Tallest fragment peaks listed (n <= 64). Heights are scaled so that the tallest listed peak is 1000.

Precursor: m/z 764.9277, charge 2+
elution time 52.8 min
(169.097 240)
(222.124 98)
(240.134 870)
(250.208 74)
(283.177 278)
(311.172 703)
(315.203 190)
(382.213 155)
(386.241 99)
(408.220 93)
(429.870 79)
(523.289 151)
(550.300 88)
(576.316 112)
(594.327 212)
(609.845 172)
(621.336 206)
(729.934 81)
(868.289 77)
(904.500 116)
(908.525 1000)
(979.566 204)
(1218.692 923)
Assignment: APAAPAAAPPAEKAPAK (99%)
Molecular formula: C69H113N19O20 | Monoisotopic mass: 1527.8409 Da | Precursor error: -0.1 ppm | Intensity explained: 89% | Protein match: Histone H1.2 (H1-2, P15864) | Protein's organism: Mus musculus | Neutral mass: 1527.841 Da | Cleavage: one end was not made by the enzyme
Annotated peaks: 908.53 y9 | 1218.69 y13 | 240.13 b3 | 311.17 b4 | 283.18 a4 | 169.10 b2 | 594.33 internal PPAEKA | 621.34 b8 | 979.57 y10 | 315.20 y3 | 609.85 y13^2 | 523.29 internal PPAEK | 386.24 y4 | 222.12 b3-18 | 408.22 b5 | 550.30 b7

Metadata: Source species: Mus musculus. Proteolysis was carried out with trypsin. The fragmentation method was HCD, and the measurements were made on Orbitrap Exploris 480.